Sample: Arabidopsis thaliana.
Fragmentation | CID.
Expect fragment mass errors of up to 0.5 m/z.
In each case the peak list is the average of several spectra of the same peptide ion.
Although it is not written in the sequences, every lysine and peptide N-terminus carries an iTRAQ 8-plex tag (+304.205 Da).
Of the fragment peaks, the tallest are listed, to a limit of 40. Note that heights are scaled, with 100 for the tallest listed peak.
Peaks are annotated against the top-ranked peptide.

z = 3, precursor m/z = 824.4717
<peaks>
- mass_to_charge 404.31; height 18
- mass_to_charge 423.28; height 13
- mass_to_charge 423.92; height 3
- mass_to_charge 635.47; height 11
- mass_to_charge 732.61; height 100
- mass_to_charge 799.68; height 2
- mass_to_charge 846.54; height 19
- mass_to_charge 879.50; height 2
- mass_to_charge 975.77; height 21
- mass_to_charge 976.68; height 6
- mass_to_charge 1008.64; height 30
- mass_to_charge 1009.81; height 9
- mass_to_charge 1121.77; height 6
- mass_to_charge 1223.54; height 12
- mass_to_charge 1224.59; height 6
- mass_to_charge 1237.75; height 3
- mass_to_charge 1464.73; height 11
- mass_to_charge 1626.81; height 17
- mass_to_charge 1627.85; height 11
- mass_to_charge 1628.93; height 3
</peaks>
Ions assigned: 635.47 = y3 | 423.28 = y5^2+ | 1008.64 = y6 | 1121.77 = y7 | 404.31 = b1 | 1237.75 = b8 | 732.61 = b10^2+ | 1626.81 = b11 | 975.77 = b14^2+ | 1009.81 = y6 M+1 | 1627.85 = b11 M+1
Best hit: VPNNYETDLIYPIIAK
Confidence: 0.90
Formula: C101[13C]14H183N25[15N]2O32
Bond coverage: 7 of 15
Protein: Alanine--tRNA ligase, chloroplastic/mitochondrial (EMB86, Q9FFC7)